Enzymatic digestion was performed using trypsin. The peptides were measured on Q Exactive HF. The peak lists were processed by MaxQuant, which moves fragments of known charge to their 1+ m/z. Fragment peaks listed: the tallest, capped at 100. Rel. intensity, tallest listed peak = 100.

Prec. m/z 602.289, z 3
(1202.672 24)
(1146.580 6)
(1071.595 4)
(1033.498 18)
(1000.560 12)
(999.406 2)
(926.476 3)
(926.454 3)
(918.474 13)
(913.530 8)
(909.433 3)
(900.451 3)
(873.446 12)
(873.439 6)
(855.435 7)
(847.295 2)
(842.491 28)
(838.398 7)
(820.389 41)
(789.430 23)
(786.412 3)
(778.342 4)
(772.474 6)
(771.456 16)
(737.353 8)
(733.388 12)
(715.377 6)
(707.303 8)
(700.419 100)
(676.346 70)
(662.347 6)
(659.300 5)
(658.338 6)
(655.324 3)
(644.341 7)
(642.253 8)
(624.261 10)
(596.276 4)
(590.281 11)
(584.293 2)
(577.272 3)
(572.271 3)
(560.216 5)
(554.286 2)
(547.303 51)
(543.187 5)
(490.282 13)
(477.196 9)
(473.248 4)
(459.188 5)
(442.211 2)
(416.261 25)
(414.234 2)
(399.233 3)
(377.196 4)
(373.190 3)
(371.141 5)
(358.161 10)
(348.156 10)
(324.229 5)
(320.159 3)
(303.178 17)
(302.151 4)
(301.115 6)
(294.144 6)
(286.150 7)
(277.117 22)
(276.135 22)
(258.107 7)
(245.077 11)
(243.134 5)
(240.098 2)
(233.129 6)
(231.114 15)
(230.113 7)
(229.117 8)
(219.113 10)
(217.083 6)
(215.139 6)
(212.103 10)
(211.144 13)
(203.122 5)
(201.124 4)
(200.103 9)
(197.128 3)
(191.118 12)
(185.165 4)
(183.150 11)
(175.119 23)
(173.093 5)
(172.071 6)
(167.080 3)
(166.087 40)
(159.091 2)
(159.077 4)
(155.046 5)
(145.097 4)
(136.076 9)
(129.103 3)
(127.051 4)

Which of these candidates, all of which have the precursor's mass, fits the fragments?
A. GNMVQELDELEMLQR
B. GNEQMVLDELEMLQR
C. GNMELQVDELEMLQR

GNEQMVLDELEMLQR, labeled B. Matched ions (b and y): 10 for A, 12 for B and 9 for C.

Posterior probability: 99%
Marked peaks:
| m/z | ion |
|---|---|
| 155.046 | b2-NH3 |
| 172.071 | b2 |
| 175.119 | y1 |
| 286.150 | y2-NH3 |
| 301.115 | b3 |
| 303.178 | y2 |
| 358.161 | int LDE |
| 373.190 | int MLQ |
| 399.233 | y3-NH3 |
| 416.261 | y3 |
| 543.187 | b5-NH3 |
| 547.303 | y4 |
| 560.216 | b5 |
| 642.253 | b6-NH3 |
| 658.338 | y5-H2O |
| 676.346 | y5 |
| 789.430 | y6 |
| 918.474 | y7 |
| 999.406 | b9-NH3 |
| 1033.498 | y8 |
| 1146.580 | y9 |